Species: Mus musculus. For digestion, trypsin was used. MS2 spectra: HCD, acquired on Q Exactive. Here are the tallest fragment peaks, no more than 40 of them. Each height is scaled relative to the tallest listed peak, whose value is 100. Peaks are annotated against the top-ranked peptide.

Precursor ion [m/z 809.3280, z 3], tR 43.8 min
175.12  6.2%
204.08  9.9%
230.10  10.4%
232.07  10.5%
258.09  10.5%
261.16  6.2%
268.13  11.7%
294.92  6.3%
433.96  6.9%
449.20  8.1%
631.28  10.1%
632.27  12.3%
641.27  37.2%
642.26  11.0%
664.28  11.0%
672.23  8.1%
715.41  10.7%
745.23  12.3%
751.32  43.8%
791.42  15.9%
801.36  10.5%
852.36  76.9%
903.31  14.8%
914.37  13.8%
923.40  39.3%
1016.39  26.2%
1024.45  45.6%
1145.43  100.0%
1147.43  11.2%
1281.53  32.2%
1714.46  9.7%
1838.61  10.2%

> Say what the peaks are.
175.12 is y1, 204.08 is a2, 230.10 is internal PC[Carbamidomethyl]-CO, 232.07 is b2, 258.09 is internal PC[Carbamidomethyl], 449.20 is y3, 632.27 is y11-H2O 2+, 641.27 is y11 2+, 664.28 is y5, 745.23 is b6, 751.32 is y6, 852.36 is y7, 903.31 is b8, 923.40 is y8, 1016.39 is b9, 1024.45 is y9, 1145.43 is b10, 1281.53 is y11

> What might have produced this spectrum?
C[Carbamidomethyl]ASC[Carbamidomethyl]EHGTLEPC[Carbamidomethyl]TATSNTNC[Carbamidomethyl]R
ID confidence: confident
Other candidates: none in contention

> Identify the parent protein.
Tumor necrosis factor receptor superfamily member 6 (Fas, P25446), residues 142 to 162.

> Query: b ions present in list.
b2, b6, b8, b9 and b10.

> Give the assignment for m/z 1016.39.
The signal at m/z 1016.39 corresponds to b9, namely the first 9 residues (CASCEHGTL), charge 1+.

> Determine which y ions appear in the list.
y1, y3, y5, y6, y7, y8, y9 and y11.